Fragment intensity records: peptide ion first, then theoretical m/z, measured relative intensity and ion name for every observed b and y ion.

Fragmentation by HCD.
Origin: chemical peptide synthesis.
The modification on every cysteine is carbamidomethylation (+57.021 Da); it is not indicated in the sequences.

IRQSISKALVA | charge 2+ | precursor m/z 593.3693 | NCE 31
189.123[0.17] = y2
270.192[0.07] = b2
302.207[0.03] = y3
398.251[0.05] = b3
407.251[0.13] = b7++
442.769[0.86] = b8++
499.311[1.00] = b9++
501.340[0.02] = y5
548.846[0.47] = b10++
588.372[0.02] = y6
598.367[0.51] = b5
685.399[0.35] = b6
813.494[0.40] = b7
884.531[0.35] = b8
997.615[0.19] = b9

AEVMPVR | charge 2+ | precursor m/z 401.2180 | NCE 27
175.119[0.09] = y1
201.087[0.58] = b2
251.644[0.02] = y4++
300.155[0.15] = b3
371.240[0.65] = y3
502.281[0.52] = y4
601.349[1.00] = y5
730.392[0.04] = y6

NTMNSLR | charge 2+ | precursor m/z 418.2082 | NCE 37
175.119[0.56] = y1
216.098[0.16] = b2
288.203[0.12] = y2
375.235[0.30] = y3
489.278[1.00] = y4
620.318[0.77] = y5
721.366[0.11] = y6

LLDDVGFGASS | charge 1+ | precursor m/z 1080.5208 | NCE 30
193.082[0.18] = y2
227.175[0.39] = b2
321.140[0.10] = y4
342.202[0.44] = b3
457.229[1.00] = b4
468.209[0.20] = y5
525.230[0.29] = y6
556.298[0.18] = b5
613.319[0.21] = b6
624.299[0.12] = y7
760.388[0.13] = b7
817.409[0.14] = b8
888.446[0.12] = b9

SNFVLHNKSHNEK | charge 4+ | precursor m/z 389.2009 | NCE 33
147.113[0.51] = y1
202.082[0.34] = b2
264.132[0.09] = y4++
276.155[0.12] = y2
307.648[0.07] = y5++
331.834[0.34] = y8+++
349.151[0.03] = b3
369.528[0.17] = y9+++
371.696[0.04] = y6++
390.198[0.30] = y3
402.551[0.05] = y10+++
428.717[0.19] = y7++
497.247[1.00] = y8++
527.257[0.30] = y4
553.789[0.61] = y9++
603.323[0.20] = y10++
614.289[0.36] = y5
742.384[0.16] = y6
856.427[0.49] = y7
993.486[0.06] = y8

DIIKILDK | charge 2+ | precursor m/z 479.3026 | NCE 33
147.113[0.29] = y1
229.118[0.52] = b2
262.140[0.29] = y2
308.705[0.03] = y5++
342.202[0.12] = b3
365.247[0.22] = y6++
375.224[0.36] = y3
421.789[0.09] = y7++
470.297[0.27] = b4
488.308[0.46] = y4
583.381[0.36] = b5
616.403[0.69] = y5
696.465[0.06] = b6
729.487[1.00] = y6
811.492[0.07] = b7

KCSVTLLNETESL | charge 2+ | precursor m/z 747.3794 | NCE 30
132.102[0.30] = y1
219.134[1.00] = y2
289.133[0.08] = b2
345.186[0.02] = b6++
348.177[0.10] = y3
376.165[0.03] = b3
401.728[0.08] = b7++
449.224[0.11] = y4
458.750[0.05] = b8++
475.233[0.23] = b4
523.271[0.23] = b9++
573.795[0.09] = b10++
576.281[0.20] = b5
578.267[0.04] = y5
638.316[0.04] = b11++
681.832[0.05] = b12++
689.365[0.55] = b6
692.310[0.06] = y6
802.449[0.73] = b7
805.394[0.05] = y7
916.492[0.27] = b8
918.478[0.02] = y8
1019.526[0.01] = y9
1045.535[0.30] = b9
1146.582[0.14] = b10
1275.625[0.22] = b11
1362.657[0.02] = b12

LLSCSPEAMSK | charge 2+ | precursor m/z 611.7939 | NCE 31
147.113[0.04] = y1
227.175[0.29] = b2
234.145[0.08] = y2
314.207[0.05] = b3
331.663[0.01] = y6++
365.185[0.06] = y3
436.222[0.09] = y4
455.194[0.03] = y8++
498.710[0.04] = y9++
555.252[0.03] = y10++
565.265[0.02] = y5
662.318[0.40] = y6
749.350[0.34] = y7
909.380[0.19] = y8
996.412[1.00] = y9
1109.497[0.08] = y10

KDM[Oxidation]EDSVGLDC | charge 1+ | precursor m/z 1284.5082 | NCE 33
179.048[0.11] = y1
244.129[0.36] = b2
294.075[0.34] = y2
391.165[0.18] = b3
407.159[0.08] = y3
464.181[0.17] = y4
520.207[0.35] = b4
563.249[0.16] = y5
635.234[1.00] = b5
650.281[0.07] = y6
722.266[0.41] = b6
765.308[0.05] = y7
821.335[0.71] = b7
878.356[0.18] = b8
991.440[0.25] = b9
1106.467[0.37] = b10

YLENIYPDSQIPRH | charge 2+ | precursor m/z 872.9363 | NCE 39
156.077[0.37] = y1
277.155[0.68] = b2
406.197[0.23] = b3
409.231[0.50] = y3
520.240[0.17] = b4
522.315[0.10] = y4
633.324[0.09] = b5
650.373[0.05] = y5
737.405[0.87] = y6
795.402[0.04] = b13++
852.432[0.11] = y7
949.485[1.00] = y8
1095.499[0.04] = b9
1112.548[0.53] = y9
1225.632[0.08] = y10
1339.675[0.10] = y11
1468.718[0.06] = y12

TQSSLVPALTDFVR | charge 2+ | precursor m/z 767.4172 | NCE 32
175.119[0.04] = y1
230.114[0.16] = b2
317.146[0.05] = b3
421.256[0.06] = y3
459.756[0.02] = y8++
517.262[0.03] = b5
616.330[0.02] = b6
637.330[0.02] = y5
750.414[0.02] = y6
821.452[0.02] = y7
918.504[1.00] = y8
1017.573[0.19] = y9
1130.657[0.05] = y10
1217.689[0.07] = y11
1304.721[0.20] = y12